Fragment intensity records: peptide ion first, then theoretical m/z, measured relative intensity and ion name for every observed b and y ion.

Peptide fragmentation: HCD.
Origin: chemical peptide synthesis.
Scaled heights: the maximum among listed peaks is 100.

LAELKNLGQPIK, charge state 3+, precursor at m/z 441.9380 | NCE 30
m/z 605.861: 100 = y11 2+
m/z 357.250: 70 = y3
m/z 769.457: 65 = y7
m/z 542.330: 45 = y5
m/z 185.128: 36 = b2
m/z 505.821: 35 = y9 2+
m/z 449.279: 34 = y8 2+
m/z 147.113: 28 = y1
m/z 570.343: 27 = y10 2+
m/z 655.414: 26 = y6
m/z 897.552: 24 = y8
m/z 314.171: 11 = b3
m/z 669.393: 10 = b6
m/z 1010.636: 9 = y9
m/z 260.197: 8 = y2
m/z 1064.610: 3 = b10
m/z 427.255: 2 = b4
m/z 179.128: 1 = y3 2+
m/z 967.557: 1 = b9
m/z 839.499: 1 = b8

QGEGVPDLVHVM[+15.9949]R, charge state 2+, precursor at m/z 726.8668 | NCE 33
m/z 982.514: 100 = y8
m/z 491.761: 40 = y8 2+
m/z 558.282: 19 = y4
m/z 372.151: 14 = b4
m/z 770.434: 13 = y6
m/z 315.130: 13 = b3
m/z 186.087: 10 = b2
m/z 471.220: 10 = b5
m/z 175.119: 9 = y1
m/z 657.350: 9 = y5
m/z 421.223: 7 = y3
m/z 322.154: 7 = y2
m/z 1138.604: 6 = y10
m/z 885.461: 5 = y7
m/z 541.295: 2 = y9 2+
m/z 385.721: 2 = y6 2+
m/z 1081.582: 2 = y9
m/z 895.452: 1 = b9
m/z 1267.646: 1 = y11
m/z 1324.668: 1 = y12
m/z 662.838: 1 = y12 2+
m/z 1032.511: 1 = b10
m/z 796.384: 1 = b8

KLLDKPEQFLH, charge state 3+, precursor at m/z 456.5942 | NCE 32
m/z 156.077: 100 = y1
m/z 770.383: 46 = y6
m/z 563.798: 19 = y9 2+
m/z 620.340: 16 = y10 2+
m/z 449.743: 13 = y7 2+
m/z 269.161: 12 = y2
m/z 385.695: 12 = y6 2+
m/z 416.229: 8 = y3
m/z 507.256: 7 = y8 2+
m/z 1013.505: 7 = y8
m/z 470.297: 7 = b4
m/z 673.330: 6 = y5
m/z 544.288: 6 = y4
m/z 898.478: 4 = y7
m/z 242.186: 3 = b2
m/z 355.270: 3 = b3
m/z 598.392: 2 = b5
m/z 412.747: 1 = b7 2+
m/z 1099.615: 1 = b9
m/z 550.311: 1 = b9 2+
m/z 952.546: 1 = b8
m/z 1126.589: 1 = y9

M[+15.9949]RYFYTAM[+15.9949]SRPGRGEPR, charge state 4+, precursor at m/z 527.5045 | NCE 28
m/z 272.172: 100 = y2
m/z 612.615: 96 = b15 3+
m/z 614.276: 15 = b4
m/z 601.958: 9 = y15 3+
m/z 547.604: 8 = y14 3+
m/z 175.119: 6 = y1
m/z 550.594: 6 = b13 3+
m/z 777.339: 6 = b5
m/z 458.236: 4 = y4
m/z 384.709: 4 = y7 2+
m/z 439.697: 4 = b6 2+
m/z 506.276: 4 = y9 2+
m/z 308.842: 4 = y8 3+
m/z 498.581: 3 = y13 3+
m/z 337.853: 3 = y9 3+
m/z 467.207: 3 = b3
m/z 444.226: 3 = y12 3+
m/z 389.173: 2 = b5 2+
m/z 304.144: 2 = b2
m/z 410.544: 2 = y11 3+
m/z 644.966: 2 = b16 3+
m/z 579.793: 2 = y10 2+
m/z 665.836: 2 = y12 2+
m/z 307.641: 2 = b4 2+
m/z 949.424: 2 = b7

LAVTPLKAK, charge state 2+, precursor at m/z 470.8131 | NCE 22
m/z 556.382: 100 = y5
m/z 657.429: 98 = y6
m/z 756.498: 92 = y7
m/z 185.128: 90 = b2
m/z 378.753: 68 = y7 2+
m/z 414.271: 40 = y8 2+
m/z 284.197: 39 = b3
m/z 385.245: 38 = b4
m/z 147.113: 35 = y1
m/z 827.535: 17 = y8
m/z 794.513: 12 = b8
m/z 278.694: 10 = y5 2+